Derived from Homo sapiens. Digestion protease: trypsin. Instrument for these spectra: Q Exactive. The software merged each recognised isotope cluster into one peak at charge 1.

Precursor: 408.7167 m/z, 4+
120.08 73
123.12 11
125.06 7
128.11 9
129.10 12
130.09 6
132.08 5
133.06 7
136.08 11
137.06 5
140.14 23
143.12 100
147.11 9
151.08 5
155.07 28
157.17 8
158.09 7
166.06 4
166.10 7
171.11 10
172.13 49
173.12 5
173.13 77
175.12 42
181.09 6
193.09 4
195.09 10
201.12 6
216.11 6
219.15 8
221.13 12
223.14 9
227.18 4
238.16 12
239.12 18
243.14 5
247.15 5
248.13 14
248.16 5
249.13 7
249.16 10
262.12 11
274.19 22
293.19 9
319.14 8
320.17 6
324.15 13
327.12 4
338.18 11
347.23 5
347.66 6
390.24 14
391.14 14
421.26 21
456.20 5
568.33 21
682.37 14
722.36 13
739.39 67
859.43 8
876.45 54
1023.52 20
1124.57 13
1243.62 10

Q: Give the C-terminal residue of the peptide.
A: R = arginine.

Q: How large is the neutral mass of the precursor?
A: Using (m/z − 1.00728) × 4, the mass is 1630.838 Da.

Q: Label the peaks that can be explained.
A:
* 175.12 = y1+
* 274.19 = y2+
* 421.26 = y3+
* 568.33 = y4+
* 682.37 = y5+
* 739.39 = y6+
* 876.45 = y7+
* 1023.52 = y8+
* 1124.57 = y9+
* 171.11 = b2+
* 158.09 = y1-NH3+
* 722.36 = y6-NH3+
* 859.43 = y7-NH3+
* 1243.62 = y10-H2O+
* 143.12 = a2+
* 173.13 = internal-LS-CO
* 195.09 = internal-HG
* 201.12 = internal-LS
* 219.15 = internal-FV-CO
* 221.13 = internal-TF-CO
* 239.12 = internal-HT
* 247.15 = internal-FV
* 249.13 = internal-TF
* 319.14 = internal-GNF
* 320.17 = internal-SIH-H2O
* 338.18 = internal-SIH
* 456.20 = internal-FHGN
* 120.08 = imm. F

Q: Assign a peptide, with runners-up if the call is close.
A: GLSIHTFHGNFFVR
Estimated probability: 99%
Also possible: none found

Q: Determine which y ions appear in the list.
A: y1, y2, y3, y4, y5, y6, y7, y8 and y9.